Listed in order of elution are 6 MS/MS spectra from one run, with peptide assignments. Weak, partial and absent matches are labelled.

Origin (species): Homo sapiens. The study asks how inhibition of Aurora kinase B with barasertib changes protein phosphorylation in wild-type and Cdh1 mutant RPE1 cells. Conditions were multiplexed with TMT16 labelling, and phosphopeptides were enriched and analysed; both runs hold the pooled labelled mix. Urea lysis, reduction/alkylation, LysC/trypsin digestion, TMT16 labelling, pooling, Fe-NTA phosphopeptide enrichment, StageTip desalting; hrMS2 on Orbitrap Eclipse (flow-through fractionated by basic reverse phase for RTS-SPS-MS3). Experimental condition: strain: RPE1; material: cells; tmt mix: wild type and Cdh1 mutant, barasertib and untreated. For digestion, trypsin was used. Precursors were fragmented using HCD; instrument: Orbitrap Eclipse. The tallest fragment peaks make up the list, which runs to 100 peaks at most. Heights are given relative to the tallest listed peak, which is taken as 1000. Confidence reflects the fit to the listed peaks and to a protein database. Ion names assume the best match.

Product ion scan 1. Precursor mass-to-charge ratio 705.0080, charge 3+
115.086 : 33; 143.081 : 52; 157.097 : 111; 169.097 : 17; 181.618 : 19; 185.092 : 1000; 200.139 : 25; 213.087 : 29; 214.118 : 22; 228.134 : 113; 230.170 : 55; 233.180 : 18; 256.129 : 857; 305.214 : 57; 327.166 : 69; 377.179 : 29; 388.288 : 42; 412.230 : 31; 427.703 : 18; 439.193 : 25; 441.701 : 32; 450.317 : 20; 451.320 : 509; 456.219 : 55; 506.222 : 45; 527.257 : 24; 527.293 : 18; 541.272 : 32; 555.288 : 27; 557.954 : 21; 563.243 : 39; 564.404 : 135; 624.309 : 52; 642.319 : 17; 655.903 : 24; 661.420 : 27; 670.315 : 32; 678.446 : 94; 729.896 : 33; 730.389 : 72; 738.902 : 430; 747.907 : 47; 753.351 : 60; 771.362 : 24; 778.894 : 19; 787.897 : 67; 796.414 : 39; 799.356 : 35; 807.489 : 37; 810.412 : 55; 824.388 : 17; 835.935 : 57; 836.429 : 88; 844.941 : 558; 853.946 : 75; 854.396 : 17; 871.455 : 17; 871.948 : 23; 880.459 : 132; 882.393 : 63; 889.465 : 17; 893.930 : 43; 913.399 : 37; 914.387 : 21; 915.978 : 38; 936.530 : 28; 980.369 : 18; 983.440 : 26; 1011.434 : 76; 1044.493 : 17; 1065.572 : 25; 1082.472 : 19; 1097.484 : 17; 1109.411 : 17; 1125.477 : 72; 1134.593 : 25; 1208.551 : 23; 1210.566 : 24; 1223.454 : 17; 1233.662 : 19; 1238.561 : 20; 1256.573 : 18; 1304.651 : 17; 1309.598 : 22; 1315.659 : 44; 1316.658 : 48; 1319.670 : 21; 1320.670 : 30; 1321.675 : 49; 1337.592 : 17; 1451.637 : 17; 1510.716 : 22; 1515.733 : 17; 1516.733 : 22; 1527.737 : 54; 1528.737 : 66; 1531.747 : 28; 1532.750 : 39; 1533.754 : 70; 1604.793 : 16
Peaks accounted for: 451.320 (y1 +K(+304.21)), 564.404 (y2 +L), 678.446 (y3 +N), 807.489 (y4 +E), 936.530 (y5 +E), 1065.572 (y6 +E), 787.897 (y10(2+)), 893.930 (y12(2+) +PD), 185.092 (b2 +(+42.01)-AA), 256.129 (b3 +A), 327.166 (b4 +A), 661.420 (y3-NH3), 1134.593 (y7-H3PO4), 1233.662 (y8-H3PO4), 738.902 (y10-H3PO4(2+)), 796.414 (y11-H3PO4(2+)), 844.941 (y12-H3PO4(2+)), 880.459 (y13-H3PO4(2+)), 915.978 (y14-H3PO4(2+)), 1208.551 (b12-H3PO4), 1337.592 (b13-H3PO4), 1451.637 (b14-H3PO4), 157.097 (a2), 228.134 (a3), 115.086 (AA-CO internal), 143.081 (AA internal), 169.097 (AP internal), 213.087 (PD internal), 214.118 (AAA internal), 456.219 (PDSR internal), 555.288 (PDSRV internal), 305.214 (intact tag)
Likeliest peptide: (+42.01)-AAAAPDSRVS(+79.97)EEENLK(+304.21)
Confidence: very likely
Alternatives: (+42.01)-AAAAPDS(+79.97)RVSEEENLK(+304.21), long shot
PTMs: acetylation on the N-terminus, phosphorylation on S10 and a TMTpro tag on K16; Precursor mass error: -1.9 ppm; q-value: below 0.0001

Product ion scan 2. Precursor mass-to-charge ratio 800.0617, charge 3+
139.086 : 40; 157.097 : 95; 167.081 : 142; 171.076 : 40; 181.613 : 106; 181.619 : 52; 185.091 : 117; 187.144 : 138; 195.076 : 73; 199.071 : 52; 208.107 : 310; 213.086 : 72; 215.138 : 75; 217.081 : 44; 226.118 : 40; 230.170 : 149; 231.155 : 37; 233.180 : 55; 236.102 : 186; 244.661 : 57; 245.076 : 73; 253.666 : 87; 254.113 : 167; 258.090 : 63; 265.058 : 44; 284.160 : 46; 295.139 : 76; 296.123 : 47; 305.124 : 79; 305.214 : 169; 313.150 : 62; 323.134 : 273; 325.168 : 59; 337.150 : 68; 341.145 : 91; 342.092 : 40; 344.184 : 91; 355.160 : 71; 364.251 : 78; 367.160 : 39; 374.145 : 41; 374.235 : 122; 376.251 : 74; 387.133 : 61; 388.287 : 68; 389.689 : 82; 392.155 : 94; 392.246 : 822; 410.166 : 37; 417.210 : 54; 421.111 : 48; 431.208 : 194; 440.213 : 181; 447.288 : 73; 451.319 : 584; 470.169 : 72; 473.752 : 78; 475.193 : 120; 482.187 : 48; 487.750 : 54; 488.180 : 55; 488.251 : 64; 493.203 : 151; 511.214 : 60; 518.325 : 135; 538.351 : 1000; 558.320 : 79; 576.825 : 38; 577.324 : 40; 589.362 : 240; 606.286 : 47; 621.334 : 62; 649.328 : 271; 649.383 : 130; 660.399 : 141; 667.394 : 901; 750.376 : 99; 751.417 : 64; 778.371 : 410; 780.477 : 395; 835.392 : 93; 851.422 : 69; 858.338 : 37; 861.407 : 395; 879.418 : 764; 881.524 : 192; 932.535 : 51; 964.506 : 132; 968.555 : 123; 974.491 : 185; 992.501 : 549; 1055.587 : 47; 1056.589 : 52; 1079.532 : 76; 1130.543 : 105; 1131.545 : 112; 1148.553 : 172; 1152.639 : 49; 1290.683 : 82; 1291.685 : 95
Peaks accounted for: 451.319 (y1 +K(+304.21)), 538.351 (y2 +S), 667.394 (y3 +E), 780.477 (y4 +L), 881.524 (y5 +T), 968.555 (y6 +S), 1055.587 (y7 +S), 1152.639 (y8 +P), 576.825 (y8(2+)), 392.246 (b1 +(+304.21)-S), 649.328 (b3 +PC(+57.02)), 778.371 (b4 +E), 879.418 (b5 +T), 992.501 (b6 +I), 1079.532 (b7 +S), 649.383 (y3-H2O), 861.407 (b5-H2O), 974.491 (b6-H2O), 1148.553 (b8-H3PO4), 364.251 (a1), 621.334 (a3), 750.376 (a4), 851.422 (a5), 964.506 (a6), 157.097 (PS-CO internal), 167.081 (PS-H2O internal), 185.091 (PS internal), 187.144 (TI-CO internal), 199.071 (ES-H2O internal), 215.138 (TI internal), 217.081 (ES internal), 258.090 (PC(+57.02) internal), 265.058 (S(+79.97)P internal), 387.133 (PC(+57.02)E internal), 488.180 (PC(+57.02)ET internal), 305.214 (intact tag), 577.324 (y8(2+) M+1), 1056.589 (y7 M+1)
Likeliest peptide: (+304.21)-SPC(+57.02)ETISS(+79.97)PSSTLESK(+304.21)
Confidence: near certain
PTMs: a TMTpro tag on the N-terminus, carbamidomethylation on C3, phosphorylation on S8 and a TMTpro tag on K16; Precursor mass error: +0.0 ppm; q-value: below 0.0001

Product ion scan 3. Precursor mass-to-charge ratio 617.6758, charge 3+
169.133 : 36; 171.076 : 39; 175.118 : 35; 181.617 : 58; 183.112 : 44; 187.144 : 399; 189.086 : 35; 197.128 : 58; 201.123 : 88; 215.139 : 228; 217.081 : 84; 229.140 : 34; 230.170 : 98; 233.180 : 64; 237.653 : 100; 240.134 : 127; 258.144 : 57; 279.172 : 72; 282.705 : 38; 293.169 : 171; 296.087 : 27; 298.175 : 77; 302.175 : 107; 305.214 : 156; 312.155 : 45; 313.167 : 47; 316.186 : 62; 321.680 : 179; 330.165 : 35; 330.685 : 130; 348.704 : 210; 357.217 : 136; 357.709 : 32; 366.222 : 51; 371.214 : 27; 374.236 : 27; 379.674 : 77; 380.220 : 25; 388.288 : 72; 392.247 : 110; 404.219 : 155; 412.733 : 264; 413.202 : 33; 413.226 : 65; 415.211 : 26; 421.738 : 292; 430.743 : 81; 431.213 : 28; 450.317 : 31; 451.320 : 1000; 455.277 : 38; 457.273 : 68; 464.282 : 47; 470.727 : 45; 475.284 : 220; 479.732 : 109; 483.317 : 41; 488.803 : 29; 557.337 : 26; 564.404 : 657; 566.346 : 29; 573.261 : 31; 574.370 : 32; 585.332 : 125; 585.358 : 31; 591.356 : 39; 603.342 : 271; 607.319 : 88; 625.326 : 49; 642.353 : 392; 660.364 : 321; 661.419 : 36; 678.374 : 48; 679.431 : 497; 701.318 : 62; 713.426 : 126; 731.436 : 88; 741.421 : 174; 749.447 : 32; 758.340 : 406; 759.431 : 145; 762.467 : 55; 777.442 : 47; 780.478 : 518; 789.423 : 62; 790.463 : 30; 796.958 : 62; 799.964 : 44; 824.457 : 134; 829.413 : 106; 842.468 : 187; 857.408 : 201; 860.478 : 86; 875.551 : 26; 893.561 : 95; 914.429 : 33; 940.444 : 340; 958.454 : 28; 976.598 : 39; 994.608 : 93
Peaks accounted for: 451.320 (y1 +K(+304.21)), 564.404 (y2 +L), 282.705 (y2(2+)), 679.431 (y3 +D), 780.478 (y4 +T), 893.561 (y5 +L), 994.608 (y6 +T), 392.247 (b1 +(+304.21)-S), 573.261 (b2 +T(+79.97)), 701.318 (b3 +Q), 758.340 (b4 +G), 857.408 (b5 +V), 958.454 (b6 +T), 661.419 (y3-H2O), 762.467 (y4-H2O), 875.551 (y5-H2O), 976.598 (y6-H2O), 488.803 (y6-H2O(2+)), 475.284 (b2-H3PO4), 603.342 (b3-H3PO4), 660.364 (b4-H3PO4), 759.431 (b5-H3PO4), 860.478 (b6-H3PO4), 940.444 (b6-H2O), 829.413 (a5), 183.112 (VT-H2O internal), 187.144 (TL-CO internal), 189.086 (TD-CO internal), 197.128 (TL-H2O internal), 201.123 (VT internal), 215.139 (TL internal), 217.081 (TD internal), 240.134 (GVT-H2O internal), 258.144 (GVT internal), 298.175 (TLT-H2O internal), 312.155 (LTD-H2O internal), 316.186 (TLT internal), 330.165 (LTD internal), 431.213 (TLTD internal), 305.214 (intact tag)
Likeliest peptide: (+304.21)-ST(+79.97)QGVTLTDLK(+304.21)
Confidence: very likely
Alternatives: (+304.21)-S(+79.97)TQGVTLTDLK(+304.21), long shot
PTMs: a TMTpro tag on the N-terminus, phosphorylation on T2 and a TMTpro tag on K11; Precursor mass error: +0.4 ppm; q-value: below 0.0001

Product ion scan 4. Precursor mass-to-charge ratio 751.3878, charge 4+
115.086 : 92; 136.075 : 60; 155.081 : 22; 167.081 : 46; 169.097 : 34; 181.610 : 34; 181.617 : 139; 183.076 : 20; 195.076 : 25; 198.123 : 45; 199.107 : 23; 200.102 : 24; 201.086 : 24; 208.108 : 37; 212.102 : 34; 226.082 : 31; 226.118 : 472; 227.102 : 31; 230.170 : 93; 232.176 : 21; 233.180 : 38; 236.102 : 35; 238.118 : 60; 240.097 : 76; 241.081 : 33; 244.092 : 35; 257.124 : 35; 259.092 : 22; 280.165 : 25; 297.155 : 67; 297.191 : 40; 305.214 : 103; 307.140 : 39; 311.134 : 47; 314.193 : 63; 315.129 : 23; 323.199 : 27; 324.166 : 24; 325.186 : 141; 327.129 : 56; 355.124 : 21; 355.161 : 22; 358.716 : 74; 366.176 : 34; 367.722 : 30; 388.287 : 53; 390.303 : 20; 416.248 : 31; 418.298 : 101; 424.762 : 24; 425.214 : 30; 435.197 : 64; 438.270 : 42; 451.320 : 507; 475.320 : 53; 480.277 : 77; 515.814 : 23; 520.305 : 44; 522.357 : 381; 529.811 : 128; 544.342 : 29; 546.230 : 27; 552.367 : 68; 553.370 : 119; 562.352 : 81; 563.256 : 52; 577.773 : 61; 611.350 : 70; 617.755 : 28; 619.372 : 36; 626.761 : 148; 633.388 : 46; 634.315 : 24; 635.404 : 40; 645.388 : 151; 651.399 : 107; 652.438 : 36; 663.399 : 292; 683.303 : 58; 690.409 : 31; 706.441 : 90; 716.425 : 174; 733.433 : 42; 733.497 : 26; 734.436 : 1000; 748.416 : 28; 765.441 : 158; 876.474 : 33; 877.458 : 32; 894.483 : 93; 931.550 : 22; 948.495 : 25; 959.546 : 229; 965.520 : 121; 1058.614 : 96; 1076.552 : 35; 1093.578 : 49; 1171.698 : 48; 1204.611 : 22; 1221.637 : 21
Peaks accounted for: 451.320 (y1 +K(+304.21)), 522.357 (y2 +A), 651.399 (y3 +E), 765.441 (y4 +N), 894.483 (y5 +E), 965.520 (y6 +A), 1093.578 (y7 +Q), 1221.637 (y8 +Q), 418.298 (b1 +(+304.21)-L), 475.320 (b2 +G), 562.352 (b3 +S), 663.399 (b4 +T), 734.436 (b5 +A), 959.546 (b7 +PQ), 1058.614 (b8 +V), 1171.698 (b9 +L), 633.388 (y3-H2O), 748.416 (y4-NH3), 876.474 (y5-H2O), 877.458 (y5-NH3), 948.495 (y6-NH3), 1076.552 (y7-NH3), 1204.611 (y8-NH3), 544.342 (b3-H2O), 645.388 (b4-H2O), 716.425 (b5-H2O), 390.303 (a1), 635.404 (a4), 706.441 (a5), 931.550 (a7), 169.097 (AP internal), 183.076 (AE-H2O internal), 198.123 (PQ-CO internal), 200.102 (AQ internal), 201.086 (AE internal), 226.082 (EN-H2O internal), 226.118 (PQ internal), 244.092 (EN internal), 257.124 (QQ internal), 297.155 (APQ internal), 315.129 (AEN internal), 325.186 (PQV internal), 425.214 (PAQQ internal), 438.270 (PQVL internal), 305.214 (intact tag)
Likeliest peptide: (+304.21)-LGSTAPQVLSTSS(+79.97)PAQQAENEAK(+304.21)
Confidence: likely
Alternatives: (+304.21)-LGSTAPQVLSTS(+79.97)SPAQQAENEAK(+304.21), long shot; (+304.21)-LGSTAPQVLS(+79.97)TSSPAQQAENEAK(+304.21), long shot; (+304.21)-LGSTAPQVLST(+79.97)SSPAQQAENEAK(+304.21), long shot

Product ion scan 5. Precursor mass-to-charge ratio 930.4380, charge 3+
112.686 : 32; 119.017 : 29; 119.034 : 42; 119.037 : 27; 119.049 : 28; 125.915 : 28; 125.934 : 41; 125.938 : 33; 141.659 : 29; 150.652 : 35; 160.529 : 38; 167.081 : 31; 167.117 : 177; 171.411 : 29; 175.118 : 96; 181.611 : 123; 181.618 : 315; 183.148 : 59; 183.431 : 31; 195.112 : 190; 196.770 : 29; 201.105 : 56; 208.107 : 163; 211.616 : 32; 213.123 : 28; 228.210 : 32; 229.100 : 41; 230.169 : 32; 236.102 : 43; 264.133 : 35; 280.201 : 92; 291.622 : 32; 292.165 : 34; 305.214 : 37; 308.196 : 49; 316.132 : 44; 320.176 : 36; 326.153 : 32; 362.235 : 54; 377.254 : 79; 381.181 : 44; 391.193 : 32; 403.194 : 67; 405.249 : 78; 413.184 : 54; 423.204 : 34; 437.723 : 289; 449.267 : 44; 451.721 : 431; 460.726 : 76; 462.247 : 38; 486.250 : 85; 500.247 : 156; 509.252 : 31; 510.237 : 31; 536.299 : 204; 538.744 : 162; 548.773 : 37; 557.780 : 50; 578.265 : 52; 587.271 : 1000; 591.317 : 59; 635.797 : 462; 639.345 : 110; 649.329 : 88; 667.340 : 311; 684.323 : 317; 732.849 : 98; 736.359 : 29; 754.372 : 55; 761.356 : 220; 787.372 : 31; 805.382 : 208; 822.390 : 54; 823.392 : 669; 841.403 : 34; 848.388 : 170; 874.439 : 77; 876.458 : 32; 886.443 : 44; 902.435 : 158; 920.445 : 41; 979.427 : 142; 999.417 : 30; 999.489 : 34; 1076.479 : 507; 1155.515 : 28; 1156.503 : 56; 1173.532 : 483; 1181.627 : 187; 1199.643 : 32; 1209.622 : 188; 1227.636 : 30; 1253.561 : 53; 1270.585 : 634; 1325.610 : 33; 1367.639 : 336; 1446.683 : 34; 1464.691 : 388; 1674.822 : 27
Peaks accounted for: 175.118 (y1 +R), 391.193 (y3 +SE), 761.356 (y6 +PSW), 381.181 (y6(2+)), 848.388 (y7 +S), 979.427 (y8 +M), 1076.479 (y9 +P), 538.744 (y9(2+)), 1173.532 (y10 +P), 587.271 (y10(2+)), 1270.585 (y11 +P), 635.797 (y11(2+)), 1367.639 (y12 +P), 684.323 (y12(2+)), 1464.691 (y13 +P), 732.849 (y13(2+)), 1674.822 (y15 +PL), 886.443 (y16(2+) +P), 362.235 (b1 +(+304.21)-G), 449.267 (b2 +S), 536.299 (b3 +S), 667.340 (b4 +M), 754.372 (b5 +S), 1325.610 (b10), 1155.515 (y10-H2O), 1156.503 (y10-NH3), 578.265 (y10-H2O(2+)), 1253.561 (y11-NH3), 1446.683 (y13-H2O), 649.329 (b4-H2O), 736.359 (b5-H2O), 823.392 (b6-H3PO4), 920.445 (b7-H3PO4), 1227.636 (b10-H3PO4), 639.345 (a4), 167.117 (PP-CO internal), 195.112 (PP internal), 201.105 (PM-CO internal), 229.100 (PM internal), 292.165 (PPP internal), 308.196 (PPL internal), 316.132 (PMS internal), 326.153 (PPM internal), 405.249 (PPPL internal), 413.184 (PPMS internal), 423.204 (PPPM internal), 510.237 (PPPMS internal), 305.214 (intact tag)
Likeliest peptide: (+304.21)-GSSMSS(+79.97)PPPLPPPPPMSPSWSER
Confidence: near certain
PTMs: a TMTpro tag on the N-terminus and phosphorylation on S6; Precursor mass error: -0.2 ppm; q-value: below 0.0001

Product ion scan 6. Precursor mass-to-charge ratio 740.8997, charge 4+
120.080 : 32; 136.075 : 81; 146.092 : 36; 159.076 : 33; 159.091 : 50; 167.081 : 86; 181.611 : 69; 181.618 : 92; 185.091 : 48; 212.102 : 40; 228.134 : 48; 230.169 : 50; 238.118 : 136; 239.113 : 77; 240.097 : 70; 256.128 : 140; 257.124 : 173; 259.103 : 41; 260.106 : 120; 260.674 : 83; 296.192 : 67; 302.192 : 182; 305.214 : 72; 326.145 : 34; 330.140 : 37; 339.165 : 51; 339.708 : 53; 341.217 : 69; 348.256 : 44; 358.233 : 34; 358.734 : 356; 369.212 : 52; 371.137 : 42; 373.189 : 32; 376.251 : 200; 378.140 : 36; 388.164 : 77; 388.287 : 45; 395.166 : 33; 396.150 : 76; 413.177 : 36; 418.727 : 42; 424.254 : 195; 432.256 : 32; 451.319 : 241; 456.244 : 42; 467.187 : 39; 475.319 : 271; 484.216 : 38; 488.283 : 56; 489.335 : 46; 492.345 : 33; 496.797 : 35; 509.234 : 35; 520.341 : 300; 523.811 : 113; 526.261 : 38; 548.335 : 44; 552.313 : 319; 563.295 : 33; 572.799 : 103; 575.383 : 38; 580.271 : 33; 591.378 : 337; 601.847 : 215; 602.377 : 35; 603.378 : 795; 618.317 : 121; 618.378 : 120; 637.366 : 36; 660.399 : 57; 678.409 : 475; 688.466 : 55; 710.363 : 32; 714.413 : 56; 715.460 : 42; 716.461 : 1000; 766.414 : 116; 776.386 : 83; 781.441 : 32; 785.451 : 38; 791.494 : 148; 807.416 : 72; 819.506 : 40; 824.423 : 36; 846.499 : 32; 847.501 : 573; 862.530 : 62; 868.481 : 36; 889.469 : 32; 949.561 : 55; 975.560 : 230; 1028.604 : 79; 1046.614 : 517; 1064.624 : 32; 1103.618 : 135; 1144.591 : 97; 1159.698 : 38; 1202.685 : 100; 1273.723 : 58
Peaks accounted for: 451.319 (y1 +K(+304.21)), 618.317 (y2 +S(+79.97)), 776.386 (y4 +SA), 889.469 (y5 +L), 1144.591 (y8 +PSA), 572.799 (y8(2+)), 376.251 (b1 +(+304.21)-A), 475.319 (b2 +V), 603.378 (b3 +Q), 716.461 (b4 +L), 847.501 (b5 +M), 975.560 (b6 +Q), 1103.618 (b7 +Q), 1202.685 (b8 +V), 1273.723 (b9 +A), 520.341 (y2-H3PO4), 260.674 (y2-H3PO4(2+)), 591.378 (y3-H3PO4), 296.192 (y3-H3PO4(2+)), 678.409 (y4-H3PO4), 339.708 (y4-H3PO4(2+)), 791.494 (y5-H3PO4), 862.530 (y6-H3PO4), 949.561 (y7-H3PO4), 1046.614 (y8-H3PO4), 523.811 (y8-H3PO4(2+)), 1159.698 (y9-H3PO4), 348.256 (a1), 575.383 (a3), 688.466 (a4), 819.506 (a5), 159.076 (AS internal), 167.081 (PS-H2O internal), 185.091 (PS internal), 228.134 (VQ internal), 238.118 (PSA-H2O internal), 256.128 (PSA internal), 257.124 (QQ internal), 259.103 (SNG internal), 260.106 (MQ internal), 330.140 (ASNG internal), 341.217 (VQL internal), 369.212 (LPSA internal), 373.189 (QLM internal), 388.164 (MQQ internal), 456.244 (PSALS internal), 305.214 (intact tag)
Likeliest peptide: (+304.21)-AVQLMQQVASNGATLPSALSAS(+79.97)K(+304.21)
Confidence: near certain
PTMs: a TMTpro tag on the N-terminus, phosphorylation on S22 and a TMTpro tag on K23; Precursor mass error: -0.1 ppm; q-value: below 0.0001